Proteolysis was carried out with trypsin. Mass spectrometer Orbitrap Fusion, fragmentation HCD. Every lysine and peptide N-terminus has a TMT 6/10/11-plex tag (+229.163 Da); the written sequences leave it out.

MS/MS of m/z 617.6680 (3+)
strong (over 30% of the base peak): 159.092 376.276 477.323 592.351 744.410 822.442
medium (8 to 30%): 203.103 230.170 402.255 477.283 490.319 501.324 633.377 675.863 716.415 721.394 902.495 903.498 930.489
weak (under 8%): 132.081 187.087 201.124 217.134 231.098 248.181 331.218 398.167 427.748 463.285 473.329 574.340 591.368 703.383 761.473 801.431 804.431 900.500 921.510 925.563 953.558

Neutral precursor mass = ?
The m/z less the proton mass (1.00728), all multiplied by 3, is 1849.982 Da.

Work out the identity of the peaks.
744.410  b(5)
159.092  imm. W
822.442  y(5)
477.323  y(2)
592.351  y(3)
376.276  y(1)
230.170  whole tag
501.324  b(3)
721.394  y(4)
402.255  b(2)
930.489  b(6)
716.415  a(5)
903.498  y(6)-H2O
902.495  a(6)
203.103  TE-CO internal
921.510  y(6)
804.431  y(5)-H2O
331.218  b(1)
574.340  y(3)-H2O
703.383  y(4)-H2O
231.098  TE internal
473.329  a(3)
201.124  VT internal

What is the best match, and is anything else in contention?
TAVDQWVTEDTK, probability 0.99

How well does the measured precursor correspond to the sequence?
The calculated m/z equals 617.6682; accordingly, the error equals -0.3 ppm.

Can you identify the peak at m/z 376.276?
The signal at m/z 376.276 corresponds to y(1), namely the last residue (K), charge 1+.